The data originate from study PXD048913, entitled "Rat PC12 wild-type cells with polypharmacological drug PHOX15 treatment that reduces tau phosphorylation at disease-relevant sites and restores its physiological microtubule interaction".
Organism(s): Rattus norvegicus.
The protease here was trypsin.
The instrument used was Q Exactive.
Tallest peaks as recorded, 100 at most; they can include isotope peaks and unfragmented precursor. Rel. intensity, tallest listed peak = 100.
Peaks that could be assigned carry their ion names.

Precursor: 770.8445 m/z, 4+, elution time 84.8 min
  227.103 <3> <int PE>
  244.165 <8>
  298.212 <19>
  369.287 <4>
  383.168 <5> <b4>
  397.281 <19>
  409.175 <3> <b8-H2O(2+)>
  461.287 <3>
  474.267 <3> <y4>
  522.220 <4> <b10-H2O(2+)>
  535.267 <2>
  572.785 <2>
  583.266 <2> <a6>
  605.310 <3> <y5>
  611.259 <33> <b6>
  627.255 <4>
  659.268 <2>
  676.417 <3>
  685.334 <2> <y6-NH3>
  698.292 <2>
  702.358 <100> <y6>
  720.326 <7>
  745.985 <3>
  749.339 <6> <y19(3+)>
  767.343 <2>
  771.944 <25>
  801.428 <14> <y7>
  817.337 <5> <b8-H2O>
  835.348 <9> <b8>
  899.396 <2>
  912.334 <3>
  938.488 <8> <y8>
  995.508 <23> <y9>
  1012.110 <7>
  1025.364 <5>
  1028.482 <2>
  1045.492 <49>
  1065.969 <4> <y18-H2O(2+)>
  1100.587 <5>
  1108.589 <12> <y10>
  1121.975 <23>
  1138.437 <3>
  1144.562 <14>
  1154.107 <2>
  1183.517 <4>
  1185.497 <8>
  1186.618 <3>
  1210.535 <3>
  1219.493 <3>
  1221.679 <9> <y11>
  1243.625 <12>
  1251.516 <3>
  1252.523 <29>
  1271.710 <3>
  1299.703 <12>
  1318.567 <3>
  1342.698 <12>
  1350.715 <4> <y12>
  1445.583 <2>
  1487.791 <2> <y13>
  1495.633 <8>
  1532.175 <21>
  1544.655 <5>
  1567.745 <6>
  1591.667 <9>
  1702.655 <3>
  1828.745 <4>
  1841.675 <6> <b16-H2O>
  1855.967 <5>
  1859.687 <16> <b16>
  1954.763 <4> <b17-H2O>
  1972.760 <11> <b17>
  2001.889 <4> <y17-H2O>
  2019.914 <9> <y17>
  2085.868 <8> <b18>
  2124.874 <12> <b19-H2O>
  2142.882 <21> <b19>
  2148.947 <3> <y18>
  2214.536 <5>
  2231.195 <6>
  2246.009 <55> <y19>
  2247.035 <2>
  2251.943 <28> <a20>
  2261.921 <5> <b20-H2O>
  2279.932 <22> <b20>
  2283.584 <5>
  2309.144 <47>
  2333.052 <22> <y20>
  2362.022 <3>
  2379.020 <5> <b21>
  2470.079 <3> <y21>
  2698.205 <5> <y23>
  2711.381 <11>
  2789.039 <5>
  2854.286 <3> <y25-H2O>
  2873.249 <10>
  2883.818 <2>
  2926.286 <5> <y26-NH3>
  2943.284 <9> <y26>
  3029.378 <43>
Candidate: HASSPMHSPEPDC(cam)C(cam)HELLGHVPMLADR (0.99)
Modifications: carbamidomethylation on C13 and carbamidomethylation on C14; Theoretical neutral mass: 3079.3521 Da; Precursor mass error: -1.0 ppm; Bonds covered: 17 of 26; Species: Rattus norvegicus; Measured neutral mass: 3079.349 Da
Likely also present: VVVVVPNEEDWKK/2 at m/z 770.92, with b3 (298.212), b4 (397.281), y3 (461.287), y8 (1045.492), y9 (1144.562), y10 (1243.625), y11 (1342.698)